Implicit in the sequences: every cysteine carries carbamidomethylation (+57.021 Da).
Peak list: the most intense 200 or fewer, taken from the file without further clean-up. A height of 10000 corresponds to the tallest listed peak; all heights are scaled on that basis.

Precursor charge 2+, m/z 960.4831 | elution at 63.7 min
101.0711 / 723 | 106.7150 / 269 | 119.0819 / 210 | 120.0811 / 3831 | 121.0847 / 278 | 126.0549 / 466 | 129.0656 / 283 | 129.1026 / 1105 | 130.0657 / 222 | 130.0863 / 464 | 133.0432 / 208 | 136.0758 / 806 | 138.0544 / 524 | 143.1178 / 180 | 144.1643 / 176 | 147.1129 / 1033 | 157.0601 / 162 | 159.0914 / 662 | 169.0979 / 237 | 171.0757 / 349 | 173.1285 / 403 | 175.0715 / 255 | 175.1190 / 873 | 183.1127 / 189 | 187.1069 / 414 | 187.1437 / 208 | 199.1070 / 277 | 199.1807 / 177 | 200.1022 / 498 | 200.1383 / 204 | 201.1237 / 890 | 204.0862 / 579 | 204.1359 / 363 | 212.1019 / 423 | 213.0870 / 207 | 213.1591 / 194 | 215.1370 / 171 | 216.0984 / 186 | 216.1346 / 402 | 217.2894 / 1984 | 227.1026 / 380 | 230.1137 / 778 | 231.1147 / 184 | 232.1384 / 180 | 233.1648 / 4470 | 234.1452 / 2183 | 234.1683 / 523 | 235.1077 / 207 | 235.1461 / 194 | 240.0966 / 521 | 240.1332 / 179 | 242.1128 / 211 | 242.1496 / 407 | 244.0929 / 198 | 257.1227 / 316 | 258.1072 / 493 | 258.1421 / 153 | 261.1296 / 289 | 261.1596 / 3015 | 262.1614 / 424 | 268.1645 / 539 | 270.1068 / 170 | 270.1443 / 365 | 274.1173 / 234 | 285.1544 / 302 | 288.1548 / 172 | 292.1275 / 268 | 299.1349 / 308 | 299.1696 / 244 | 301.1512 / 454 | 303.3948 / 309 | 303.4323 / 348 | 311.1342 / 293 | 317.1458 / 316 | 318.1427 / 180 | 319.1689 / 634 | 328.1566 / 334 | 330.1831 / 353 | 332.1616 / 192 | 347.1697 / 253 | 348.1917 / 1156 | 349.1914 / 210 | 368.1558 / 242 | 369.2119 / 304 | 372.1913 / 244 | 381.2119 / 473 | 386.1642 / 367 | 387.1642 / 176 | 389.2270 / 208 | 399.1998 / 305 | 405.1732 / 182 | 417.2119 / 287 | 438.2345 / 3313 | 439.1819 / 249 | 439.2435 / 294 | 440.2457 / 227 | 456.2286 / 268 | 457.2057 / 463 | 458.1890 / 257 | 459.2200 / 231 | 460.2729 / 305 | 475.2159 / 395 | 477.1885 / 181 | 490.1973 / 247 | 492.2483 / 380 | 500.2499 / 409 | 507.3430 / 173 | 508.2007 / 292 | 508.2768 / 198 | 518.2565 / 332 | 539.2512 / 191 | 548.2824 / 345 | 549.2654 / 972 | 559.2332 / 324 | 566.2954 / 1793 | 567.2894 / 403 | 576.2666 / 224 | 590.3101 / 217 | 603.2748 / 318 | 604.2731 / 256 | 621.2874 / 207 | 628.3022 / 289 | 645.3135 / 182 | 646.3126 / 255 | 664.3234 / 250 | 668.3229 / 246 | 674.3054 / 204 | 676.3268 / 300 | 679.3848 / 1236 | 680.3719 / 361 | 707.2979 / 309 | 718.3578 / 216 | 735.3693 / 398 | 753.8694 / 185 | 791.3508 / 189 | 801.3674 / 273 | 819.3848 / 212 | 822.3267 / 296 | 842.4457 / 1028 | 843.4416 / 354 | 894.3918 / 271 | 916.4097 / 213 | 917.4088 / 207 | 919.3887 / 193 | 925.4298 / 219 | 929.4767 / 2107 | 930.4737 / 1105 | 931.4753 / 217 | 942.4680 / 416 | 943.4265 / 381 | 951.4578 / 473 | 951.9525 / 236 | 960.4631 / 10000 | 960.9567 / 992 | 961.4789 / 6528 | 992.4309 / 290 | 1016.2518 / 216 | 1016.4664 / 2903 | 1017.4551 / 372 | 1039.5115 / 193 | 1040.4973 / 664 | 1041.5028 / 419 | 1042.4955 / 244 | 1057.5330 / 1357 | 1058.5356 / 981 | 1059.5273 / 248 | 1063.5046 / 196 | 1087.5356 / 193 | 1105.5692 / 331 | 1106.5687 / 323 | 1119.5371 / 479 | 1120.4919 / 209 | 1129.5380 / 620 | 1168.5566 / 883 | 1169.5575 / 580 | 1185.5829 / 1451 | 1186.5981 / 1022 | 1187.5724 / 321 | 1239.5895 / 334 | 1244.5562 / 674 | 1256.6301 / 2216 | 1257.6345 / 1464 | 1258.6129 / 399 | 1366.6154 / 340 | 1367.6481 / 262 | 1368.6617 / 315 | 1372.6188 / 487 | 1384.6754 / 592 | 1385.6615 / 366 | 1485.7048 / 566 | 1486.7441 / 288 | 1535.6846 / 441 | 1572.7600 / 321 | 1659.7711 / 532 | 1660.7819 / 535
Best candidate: FLSSTQAQQSYLQGFSK
Est. probability: 99%
Precursor error: +4.8 ppm | Share of listed intensity explained: 50% | Cleavages seen: 15 of 16 | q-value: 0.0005 | Cleavage: one end was not made by the enzyme
Fragment ions:
a2+ 233.1648
imm(F) 120.0811
y4+ 438.2345
b2+ 261.1596
y11+ 1256.6301
y2+ 234.1452
y8+ 929.4767
y5+ 566.2954
y11+ isotope 1257.6345
y10+ 1185.5829
y9+ 1057.5330
y6+ 679.3848
b3+ 348.1917
y1-H2O+ 129.1026
y8+ isotope 930.4737
y1+ 147.1129
y7+ 842.4457
y9+ isotope 1058.5356
y5-NH3+ 549.2654
int. LS 201.1237
y10-NH3+ 1168.5566
imm(Y) 136.0758
int. TQ 230.1137
imm(Q) 101.0711
y9-NH3+ 1040.4973
y12+ 1384.6754
y10-NH3+ isotope 1169.5575
y13+ 1485.7048
y15+ isotope 1660.7819
y15+ 1659.7711
a2+ isotope 234.1683
int. QA 200.1022
y3+ 381.2119
parent-H2O++ 951.4578
y1-NH3+ 130.0863
int. TQA 301.1512
b2+ isotope 262.1614
int. TQ-H2O 212.1019
y9-NH3+ isotope 1041.5028
int. LQ 242.1496
int. LS-CO 173.1285
y2-H2O+ 216.1346
b7+ 735.3693
int. QSYL 492.2483
int. LSS-H2O 270.1443
y7+ isotope 843.4416
b3-H2O+ 330.1831
y5-H2O+ 548.2824
y11-NH3+ 1239.5895
b5-H2O+ 518.2565
y14+ 1572.7600
int. QQ 257.1227
int. STQ 317.1458
y12-NH3+ isotope 1368.6617
int. STQ-H2O 299.1349
b4-H2O+ 417.2119
imm(F) isotope 121.0847
int. GFS 292.1275
y8-H2O++ 456.2286
y12-NH3+ 1367.6481
int. SS 175.0715
b6-H2O+ 646.3126
b6+ 664.3234
int. LQG 299.1696
parent-H2O++ isotope 951.9525
int. GFS-H2O 274.1173
y8+ 2nd isotope 931.4753
b3+ isotope 349.1914
int. FS 235.1077
y2+ isotope 235.1461
y9-H2O+ 1039.5115
int. LS-H2O 183.1127
int. QS 216.0984
int. TQ isotope 231.1147
int. LSS 288.1548
int. SS-H2O 157.0601

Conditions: Digestion protease: trypsin. Fragmentation method: HCD.